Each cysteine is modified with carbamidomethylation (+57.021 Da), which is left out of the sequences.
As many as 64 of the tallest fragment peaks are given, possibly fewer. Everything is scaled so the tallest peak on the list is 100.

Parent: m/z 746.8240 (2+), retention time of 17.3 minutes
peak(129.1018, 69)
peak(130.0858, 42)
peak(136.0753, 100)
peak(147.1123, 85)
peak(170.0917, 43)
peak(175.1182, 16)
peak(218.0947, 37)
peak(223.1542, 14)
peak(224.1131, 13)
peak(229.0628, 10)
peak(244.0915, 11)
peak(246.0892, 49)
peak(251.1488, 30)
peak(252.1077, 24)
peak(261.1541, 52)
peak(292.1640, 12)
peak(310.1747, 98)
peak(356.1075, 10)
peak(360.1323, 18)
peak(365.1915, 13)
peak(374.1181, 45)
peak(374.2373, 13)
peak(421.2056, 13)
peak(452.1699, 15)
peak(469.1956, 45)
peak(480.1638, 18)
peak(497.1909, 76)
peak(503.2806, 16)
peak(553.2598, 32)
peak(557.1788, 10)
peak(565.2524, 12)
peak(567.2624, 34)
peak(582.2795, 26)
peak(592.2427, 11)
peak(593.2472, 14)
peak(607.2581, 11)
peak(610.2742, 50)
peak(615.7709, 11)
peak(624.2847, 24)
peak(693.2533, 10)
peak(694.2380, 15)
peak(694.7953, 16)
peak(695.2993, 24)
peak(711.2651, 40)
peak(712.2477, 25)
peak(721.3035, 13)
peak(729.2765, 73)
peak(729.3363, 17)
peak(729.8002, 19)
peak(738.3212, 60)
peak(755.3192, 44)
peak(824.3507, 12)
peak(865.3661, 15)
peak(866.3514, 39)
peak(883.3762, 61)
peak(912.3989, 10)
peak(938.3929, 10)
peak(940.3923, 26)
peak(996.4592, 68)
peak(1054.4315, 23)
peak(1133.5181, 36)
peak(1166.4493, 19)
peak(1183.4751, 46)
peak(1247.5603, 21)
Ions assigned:
147.1123: y1
310.1747: y2
553.2598: y4
755.3192: y6
883.3762: y7
996.4592: y8
1133.5181: y9
567.2624: y9++
1247.5603: y10
624.2847: y10++
246.0892: b2
360.1323: b3
497.1909: b4
610.2742: b5
940.3923: b8
1054.4315: b9
1183.4751: b10
592.2427: b10++
129.1018: y1-H2O
130.0858: y1-NH3
292.1640: y2-H2O
421.2056: y3-H2O
865.3661: y7-H2O
866.3514: y7-NH3
615.7709: y10-NH3++
229.0628: b2-NH3
480.1638: b4-NH3
593.2472: b5-NH3
721.3035: b6-NH3
1166.4493: b10-NH3
218.0947: a2
469.1956: a4
582.2795: a5
912.3989: a8
223.1542: HI-CO internal
224.1131: NH-CO internal
244.0915: NE internal
251.1488: HI internal
252.1077: NH internal
365.1915: NHI internal
136.0753: Imm-Y
Top hit: NMNHIQSDNEYK
Assignment confidence: 99%
Modifications: none
Formula: C61H93N19O23S
Protein's organism: Mus musculus
Order taken from the database: N1-M2, S7-D8

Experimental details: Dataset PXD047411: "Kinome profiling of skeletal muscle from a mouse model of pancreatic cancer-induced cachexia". Origin (species): Mus musculus. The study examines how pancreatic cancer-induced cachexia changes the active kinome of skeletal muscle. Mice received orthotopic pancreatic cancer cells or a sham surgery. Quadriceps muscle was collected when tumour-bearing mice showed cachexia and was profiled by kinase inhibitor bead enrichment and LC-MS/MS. Experimental condition: strain: C57BL/6J; material: quadriceps muscle; extract: multiplexed kinase inhibitor bead enrichment. The peptides result from digestion with trypsin. The mass spectrometer used was Q Exactive HF, with HCD as the fragmentation method.